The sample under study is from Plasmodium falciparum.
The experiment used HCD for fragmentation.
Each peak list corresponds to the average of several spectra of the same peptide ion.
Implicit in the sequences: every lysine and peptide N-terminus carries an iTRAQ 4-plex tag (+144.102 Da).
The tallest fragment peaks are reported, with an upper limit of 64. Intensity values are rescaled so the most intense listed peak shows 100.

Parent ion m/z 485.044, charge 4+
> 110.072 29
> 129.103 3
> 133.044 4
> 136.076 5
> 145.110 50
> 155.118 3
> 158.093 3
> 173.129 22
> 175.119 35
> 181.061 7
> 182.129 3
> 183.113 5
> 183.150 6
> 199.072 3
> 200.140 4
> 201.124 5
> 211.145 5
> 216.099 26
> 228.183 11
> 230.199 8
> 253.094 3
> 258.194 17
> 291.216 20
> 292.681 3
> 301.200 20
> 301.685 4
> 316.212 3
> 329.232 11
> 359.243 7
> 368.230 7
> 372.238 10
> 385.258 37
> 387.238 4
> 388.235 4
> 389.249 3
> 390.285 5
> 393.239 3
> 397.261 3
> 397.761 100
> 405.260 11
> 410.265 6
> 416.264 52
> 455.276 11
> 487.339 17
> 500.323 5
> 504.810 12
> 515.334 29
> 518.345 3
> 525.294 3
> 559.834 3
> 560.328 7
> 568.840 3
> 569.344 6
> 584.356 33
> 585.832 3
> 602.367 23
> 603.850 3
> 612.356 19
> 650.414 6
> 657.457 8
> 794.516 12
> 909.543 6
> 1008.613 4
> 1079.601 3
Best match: LTGVSISQVNHKPLR
Match probability: 99%
Modifications: only the fixed ones; Bond coverage: 9 of 14; Stretches of unproven order: I6-N10, P13-L14
Fragment ions:
- immonium H, 110.07
- intact tag, 145.11
- y1-NH3, 158.09
- int. SI-CO, 173.13
- y1, 175.12
- int. SI-H2O, 183.11
- int. PL-CO, 183.15
- int. SI, 201.12
- int. PL, 211.15
- int. SQ, 216.10
- a1, 230.20
- b1, 258.19
- y4++, 329.23
- b2, 359.24
- y3-NH3, 368.23
- y3, 385.26
- y5-NH3++, 389.25
- y5++, 397.76
- int. HK, 410.27
- b3, 416.26
- a4, 487.34
- b4, 515.33
- y8-NH3++, 559.83
- b5-H2O, 584.36
- b5, 602.37
- y4, 657.46
- y5, 794.52